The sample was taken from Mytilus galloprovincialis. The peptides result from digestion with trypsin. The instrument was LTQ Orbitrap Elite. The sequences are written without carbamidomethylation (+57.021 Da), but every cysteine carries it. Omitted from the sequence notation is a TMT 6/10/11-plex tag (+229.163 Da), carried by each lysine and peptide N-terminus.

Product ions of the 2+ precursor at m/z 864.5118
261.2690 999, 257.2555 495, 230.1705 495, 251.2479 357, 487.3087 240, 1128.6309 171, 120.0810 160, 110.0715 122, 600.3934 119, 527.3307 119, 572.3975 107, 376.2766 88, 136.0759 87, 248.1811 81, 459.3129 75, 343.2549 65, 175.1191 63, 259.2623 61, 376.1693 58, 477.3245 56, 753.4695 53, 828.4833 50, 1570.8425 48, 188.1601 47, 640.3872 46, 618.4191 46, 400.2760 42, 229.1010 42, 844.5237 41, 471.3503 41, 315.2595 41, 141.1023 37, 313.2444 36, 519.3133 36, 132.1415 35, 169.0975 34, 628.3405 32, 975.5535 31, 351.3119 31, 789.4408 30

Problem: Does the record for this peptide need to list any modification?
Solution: None.

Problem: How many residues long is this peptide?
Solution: Number of residues: 11.

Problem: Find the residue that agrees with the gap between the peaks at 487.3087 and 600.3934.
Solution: Measured gap 113.0847 versus residue mass 113.0841: a match to leucine or isoleucine (L/I).

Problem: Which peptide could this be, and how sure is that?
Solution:
1. IGSIPMFLYTK - 99%

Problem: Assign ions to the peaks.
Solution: [(376.28, "y1"), (477.32, "y2"), (640.39, "y3"), (753.47, "y4"), (1128.63, "y7"), (343.25, "b1"), (400.28, "b2"), (487.31, "b3"), (600.39, "b4"), (828.48, "b6"), (975.55, "b7"), (315.26, "a1"), (459.31, "a3"), (572.40, "a4"), (376.17, "PMF internal"), (120.08, "immonium F"), (136.08, "immonium Y"), (230.17, "cleaved tag")]

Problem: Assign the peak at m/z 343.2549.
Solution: At m/z 343.2549: b1, corresponding to the first residue (I), charge 1+.

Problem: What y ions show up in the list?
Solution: y1, y2, y3, y4 and y7.